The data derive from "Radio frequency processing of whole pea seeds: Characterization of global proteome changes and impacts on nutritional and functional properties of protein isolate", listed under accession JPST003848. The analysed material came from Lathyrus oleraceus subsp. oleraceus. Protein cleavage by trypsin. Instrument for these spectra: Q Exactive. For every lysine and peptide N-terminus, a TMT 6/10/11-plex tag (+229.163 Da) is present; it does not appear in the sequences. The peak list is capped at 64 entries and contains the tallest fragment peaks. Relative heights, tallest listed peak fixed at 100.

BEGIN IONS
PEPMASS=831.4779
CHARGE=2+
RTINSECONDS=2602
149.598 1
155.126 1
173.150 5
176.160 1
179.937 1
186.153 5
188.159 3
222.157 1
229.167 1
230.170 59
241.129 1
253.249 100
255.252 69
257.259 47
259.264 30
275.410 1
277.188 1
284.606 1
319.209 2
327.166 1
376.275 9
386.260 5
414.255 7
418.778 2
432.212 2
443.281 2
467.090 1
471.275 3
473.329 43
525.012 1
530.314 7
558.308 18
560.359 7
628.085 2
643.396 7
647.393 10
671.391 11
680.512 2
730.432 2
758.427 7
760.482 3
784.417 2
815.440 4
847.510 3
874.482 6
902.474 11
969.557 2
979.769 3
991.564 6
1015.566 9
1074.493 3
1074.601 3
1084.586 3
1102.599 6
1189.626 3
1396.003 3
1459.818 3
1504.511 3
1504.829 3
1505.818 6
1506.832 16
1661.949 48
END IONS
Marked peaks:
  230.170 tag ion
  376.275 y1
  386.260 a2
  414.255 b2
  443.281 a3
  471.275 b3
  473.329 y2
  530.314 a4
  558.308 b4
  560.359 y3
  643.396 a5
  647.393 y4
  671.391 b5
  730.432 a6
  758.427 b6
  760.482 y5
  815.440 b7
  847.510 y6
  874.482 a8
  902.474 b8
  991.564 y8
  1015.566 b9
  1074.601 a10
  1084.586 b10-H2O
  1102.599 b10
  1189.626 b11
  1661.949 prec
Suggested sequence: PSGSISGSLSSPK - 0.99
PTMs: only the fixed ones
Chemical formula: C66[13C]8H126N16[15N]2O24
Precursor error: +0.7 ppm
Share of listed intensity explained: 48%
Bonds covered: 11 of 12
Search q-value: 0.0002
Protein's organism: Pisum sativum
Precursor neutral mass: 1660.941 Da
Residues the ladder does not order: P1-S2